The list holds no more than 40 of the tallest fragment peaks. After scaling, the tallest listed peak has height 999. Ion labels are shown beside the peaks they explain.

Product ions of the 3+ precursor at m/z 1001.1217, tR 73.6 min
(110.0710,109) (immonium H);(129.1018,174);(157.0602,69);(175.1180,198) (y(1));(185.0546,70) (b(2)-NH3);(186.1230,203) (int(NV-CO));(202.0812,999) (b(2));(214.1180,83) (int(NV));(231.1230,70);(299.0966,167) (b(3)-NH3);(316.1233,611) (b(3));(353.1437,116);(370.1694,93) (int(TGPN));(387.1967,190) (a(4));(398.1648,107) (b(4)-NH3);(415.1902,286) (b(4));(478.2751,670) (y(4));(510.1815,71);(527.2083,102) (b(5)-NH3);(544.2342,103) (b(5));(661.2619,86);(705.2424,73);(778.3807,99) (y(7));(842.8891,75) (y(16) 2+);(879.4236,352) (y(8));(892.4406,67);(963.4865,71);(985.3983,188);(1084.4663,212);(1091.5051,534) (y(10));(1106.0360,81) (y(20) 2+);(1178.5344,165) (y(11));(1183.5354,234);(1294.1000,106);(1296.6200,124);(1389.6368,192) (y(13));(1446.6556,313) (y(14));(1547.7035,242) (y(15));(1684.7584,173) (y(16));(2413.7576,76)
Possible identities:
1. SNNVEMDWVLKHTGPNSPDTANDGFVR isolated at M+1 [favoured]
Observed mass: 3000.343 Da (M+1 peak)

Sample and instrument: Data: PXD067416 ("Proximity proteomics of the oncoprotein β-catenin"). Sample: Homo sapiens. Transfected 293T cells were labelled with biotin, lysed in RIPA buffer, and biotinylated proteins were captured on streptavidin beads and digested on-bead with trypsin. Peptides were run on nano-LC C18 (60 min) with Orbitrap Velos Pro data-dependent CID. Experimental condition: strain: HEK293T; material: cells, streptavidin pull-down of biotinylated proteins; treatment: biotin; dose: 500 µM biotin; time: 3 h biotin labelling; medium: DMEM with 10% fetal bovine serum. Digestion: trypsin. Setup: LTQ Orbitrap Velos, HCD.